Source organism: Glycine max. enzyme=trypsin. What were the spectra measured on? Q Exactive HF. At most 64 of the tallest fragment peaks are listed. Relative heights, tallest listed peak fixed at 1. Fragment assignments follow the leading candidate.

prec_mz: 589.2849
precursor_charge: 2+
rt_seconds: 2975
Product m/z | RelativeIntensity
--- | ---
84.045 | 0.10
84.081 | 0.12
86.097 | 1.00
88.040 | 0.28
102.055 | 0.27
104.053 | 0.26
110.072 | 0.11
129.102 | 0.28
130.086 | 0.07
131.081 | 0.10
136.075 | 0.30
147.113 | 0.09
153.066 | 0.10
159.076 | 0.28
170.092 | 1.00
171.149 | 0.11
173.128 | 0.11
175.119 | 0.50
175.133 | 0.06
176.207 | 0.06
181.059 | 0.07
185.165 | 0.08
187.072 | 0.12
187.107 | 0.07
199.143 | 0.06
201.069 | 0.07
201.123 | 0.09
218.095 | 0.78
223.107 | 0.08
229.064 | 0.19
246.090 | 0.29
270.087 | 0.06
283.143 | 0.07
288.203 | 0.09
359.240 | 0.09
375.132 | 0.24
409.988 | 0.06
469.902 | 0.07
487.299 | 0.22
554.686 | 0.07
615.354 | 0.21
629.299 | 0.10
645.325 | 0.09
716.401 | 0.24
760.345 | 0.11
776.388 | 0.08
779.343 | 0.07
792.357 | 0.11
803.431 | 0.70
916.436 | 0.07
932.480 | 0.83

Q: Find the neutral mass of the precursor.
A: Using (m/z − 1.00728) × 2, the mass is 1176.555 Da.

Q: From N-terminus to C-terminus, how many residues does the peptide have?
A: 10 residues long.

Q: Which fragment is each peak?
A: 175.119 y1, 288.203 y2, 359.240 y3, 487.299 y4, 615.354 y5, 716.401 y6, 803.431 y7, 932.480 y8, 246.090 b2, 375.132 b3, 229.064 b2-NH3, 218.095 a2, 84.045 imm E-H2O, 86.097 imm L/I, 102.055 imm E, 104.053 imm M

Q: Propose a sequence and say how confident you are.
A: NMESTQQALR
Assignment confidence: confident

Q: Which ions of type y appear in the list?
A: y1, y2, y3, y4, y5, y6, y7 and y8.

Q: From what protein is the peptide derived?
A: RRM domain-containing protein (LOC100776344, C6T7I3), residues 117 to 126; it is shared, with other genes numbering 1.

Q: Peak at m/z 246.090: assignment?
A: Ion b2 is the peak at m/z 246.090: the first 2 residues (NM), charge 1+.

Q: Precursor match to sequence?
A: The mass error is -0.4 ppm, as the calculated m/z is 589.2851.